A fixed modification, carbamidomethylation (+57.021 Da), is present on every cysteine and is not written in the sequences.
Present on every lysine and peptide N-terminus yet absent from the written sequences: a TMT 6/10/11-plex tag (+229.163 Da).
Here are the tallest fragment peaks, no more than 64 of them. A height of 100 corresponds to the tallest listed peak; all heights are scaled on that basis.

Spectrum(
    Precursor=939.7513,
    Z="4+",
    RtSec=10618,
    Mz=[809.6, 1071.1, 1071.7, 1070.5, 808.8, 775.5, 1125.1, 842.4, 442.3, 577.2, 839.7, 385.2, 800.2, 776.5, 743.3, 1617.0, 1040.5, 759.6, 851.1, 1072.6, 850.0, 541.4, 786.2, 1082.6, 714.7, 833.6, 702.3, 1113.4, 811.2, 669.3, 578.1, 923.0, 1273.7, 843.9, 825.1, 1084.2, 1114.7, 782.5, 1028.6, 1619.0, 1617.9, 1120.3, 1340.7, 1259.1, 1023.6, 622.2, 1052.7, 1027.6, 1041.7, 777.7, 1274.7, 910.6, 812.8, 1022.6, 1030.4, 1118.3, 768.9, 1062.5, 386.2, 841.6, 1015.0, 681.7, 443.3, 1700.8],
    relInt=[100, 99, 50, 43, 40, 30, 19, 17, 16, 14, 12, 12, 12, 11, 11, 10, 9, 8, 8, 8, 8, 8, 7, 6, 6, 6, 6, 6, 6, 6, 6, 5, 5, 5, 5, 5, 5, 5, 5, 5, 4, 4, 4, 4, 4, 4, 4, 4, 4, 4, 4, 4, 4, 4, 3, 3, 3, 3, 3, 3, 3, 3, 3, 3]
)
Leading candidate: FSIPTPPICM[+15.9949]QVPPFM[+15.9949]TPVDLVSTGIQVGPLR
Confidence in the match: very likely, 90%
Monoisotopic mass: 3754.9703 Da; Bond coverage: 11 of 31; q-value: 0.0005; Protein's organism: Paratrimastix pyriformis; Neutral mass: 3754.976 Da; Residues whose order the peaks leave open: F1-I3, P4-T5, P6-I8, C9-Q11, P13-D20, L21-V22, S23-G25, I26-Q27, P30-R32
Peaks accounted for: {"y20²⁺": 1071.1, "b12²⁺": 808.8, "b5": 775.5, "y4": 442.3, "b3": 577.2, "y3": 385.2, "b5+i": 776.5, "b12": 1617.0, "b11²⁺": 759.6, "y5": 541.4, "b8": 1082.6, "b3+i": 578.1, "y7": 782.5, "b12+i": 1617.9, "y21²⁺": 1120.3, "b20²⁺": 1259.1, "y10": 1027.6, "y3+i": 386.2, "y4+i": 443.3}

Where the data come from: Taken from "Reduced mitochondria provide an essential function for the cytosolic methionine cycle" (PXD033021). This one is from Paratrimastix pyriformis. Experimental condition: material: cells; tmt channels: differential centrifugation subcellular fractions (LOPIT). Digestion: trypsin. How were the spectra acquired? On Orbitrap Fusion, using CID. Fragment m/z values are accurate only to about 0.5.